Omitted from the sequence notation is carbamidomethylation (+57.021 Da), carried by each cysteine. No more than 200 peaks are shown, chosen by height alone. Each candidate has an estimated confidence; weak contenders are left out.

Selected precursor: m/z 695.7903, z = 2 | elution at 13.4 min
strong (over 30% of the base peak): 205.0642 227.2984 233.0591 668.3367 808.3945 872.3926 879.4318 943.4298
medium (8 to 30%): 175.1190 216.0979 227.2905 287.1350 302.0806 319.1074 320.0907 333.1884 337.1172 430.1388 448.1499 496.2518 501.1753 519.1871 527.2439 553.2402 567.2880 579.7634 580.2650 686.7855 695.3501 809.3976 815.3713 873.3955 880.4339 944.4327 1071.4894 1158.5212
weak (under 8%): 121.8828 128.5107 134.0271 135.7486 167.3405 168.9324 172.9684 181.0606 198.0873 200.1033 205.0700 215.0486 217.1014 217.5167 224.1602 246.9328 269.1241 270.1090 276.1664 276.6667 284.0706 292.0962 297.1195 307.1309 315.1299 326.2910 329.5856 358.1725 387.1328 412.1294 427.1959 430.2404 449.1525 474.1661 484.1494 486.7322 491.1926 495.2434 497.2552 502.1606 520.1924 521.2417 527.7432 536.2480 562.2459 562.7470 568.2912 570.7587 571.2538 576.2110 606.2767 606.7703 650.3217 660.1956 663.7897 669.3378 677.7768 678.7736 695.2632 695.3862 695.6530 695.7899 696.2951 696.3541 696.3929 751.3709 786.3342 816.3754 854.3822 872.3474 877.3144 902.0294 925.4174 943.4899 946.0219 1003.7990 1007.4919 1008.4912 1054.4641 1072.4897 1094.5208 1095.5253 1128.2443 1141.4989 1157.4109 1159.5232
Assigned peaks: -
Interpretation: unknown
Measured neutral mass: 1389.566 Da

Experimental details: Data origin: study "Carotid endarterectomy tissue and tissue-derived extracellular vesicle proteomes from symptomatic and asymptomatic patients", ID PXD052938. Derived from Homo sapiens. Tissue was pulverised and extracted in RIPA buffer. EVs were isolated by collagenase digestion, size exclusion chromatography and density gradient ultracentrifugation. Digestion used the PreOmics iST kit (Lys-C/trypsin). Label-free LC-MS/MS was run on an Orbitrap Exploris 480. Digestion was done with trypsin. Instrument: Orbitrap Exploris 480 (fragmentation by HCD).